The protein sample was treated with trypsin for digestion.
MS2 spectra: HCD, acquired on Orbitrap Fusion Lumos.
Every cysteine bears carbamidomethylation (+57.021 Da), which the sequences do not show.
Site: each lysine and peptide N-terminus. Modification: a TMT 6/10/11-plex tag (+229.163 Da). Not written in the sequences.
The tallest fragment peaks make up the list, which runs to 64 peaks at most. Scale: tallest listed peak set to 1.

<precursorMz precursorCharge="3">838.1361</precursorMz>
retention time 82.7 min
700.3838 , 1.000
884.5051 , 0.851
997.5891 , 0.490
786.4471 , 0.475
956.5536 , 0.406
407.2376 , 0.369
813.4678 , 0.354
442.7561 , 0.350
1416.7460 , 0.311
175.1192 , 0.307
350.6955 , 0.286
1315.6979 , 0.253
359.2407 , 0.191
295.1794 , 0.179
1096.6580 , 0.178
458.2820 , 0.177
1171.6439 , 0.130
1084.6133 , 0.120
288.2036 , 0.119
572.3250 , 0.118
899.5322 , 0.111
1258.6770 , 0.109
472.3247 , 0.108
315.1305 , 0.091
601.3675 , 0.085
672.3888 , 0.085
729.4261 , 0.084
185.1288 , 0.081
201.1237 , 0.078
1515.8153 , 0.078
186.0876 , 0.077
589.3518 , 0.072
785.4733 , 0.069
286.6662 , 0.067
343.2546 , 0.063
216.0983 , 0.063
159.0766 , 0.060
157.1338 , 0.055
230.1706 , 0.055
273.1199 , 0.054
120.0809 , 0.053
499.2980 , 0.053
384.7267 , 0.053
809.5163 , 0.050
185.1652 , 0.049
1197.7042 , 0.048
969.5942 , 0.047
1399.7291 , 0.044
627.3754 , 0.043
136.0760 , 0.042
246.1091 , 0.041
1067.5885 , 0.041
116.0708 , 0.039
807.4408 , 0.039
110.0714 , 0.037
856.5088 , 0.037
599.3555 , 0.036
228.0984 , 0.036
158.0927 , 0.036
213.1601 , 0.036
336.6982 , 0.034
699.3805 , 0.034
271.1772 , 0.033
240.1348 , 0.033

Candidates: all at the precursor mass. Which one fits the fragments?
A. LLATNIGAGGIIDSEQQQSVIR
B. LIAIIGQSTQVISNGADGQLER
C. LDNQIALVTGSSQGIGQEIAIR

LDNQIALVTGSSQGIGQEIAIR (C). A count of matched b and y ions gives 3 for A, 3 for B and 24 for C.

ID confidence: 0.99
Peaks accounted for: y1 (175.1192); y2 (288.2036); y3 (359.2407); y4 (472.3247); y5 (601.3675); y6 (729.4261); y7 (786.4471); y8 (899.5322); y9 (956.5536); y10 (1084.6133); y11 (1171.6439); y12 (1258.6770); y13 (1315.6979); y14 (1416.7460); y15 (1515.8153); b1 (343.2546); b2 (458.2820); b3 (572.3250); b4 (700.3838); b5 (813.4678); b6 (884.5051); b7 (997.5891); b8 (1096.6580); b9 (1197.7042); y1-NH3 (158.0927); y2-NH3 (271.1772); y7-H2O++ (384.7267); y10-NH3 (1067.5885); y14-NH3 (1399.7291); a4 (672.3888); a5 (785.4733); a6 (856.5088); a7 (969.5942); internal-IA-CO (157.1338); internal-TG (159.0766); internal-IA (185.1288); internal-LV-CO (185.1652); internal-QG (186.0876); internal-VT (201.1237); internal-LV (213.1601); internal-SQ (216.0983); internal-TGS-H2O (228.0984); internal-TGS (246.1091); internal-SQG (273.1199); internal-GQE (315.1305); whole tag (230.1706)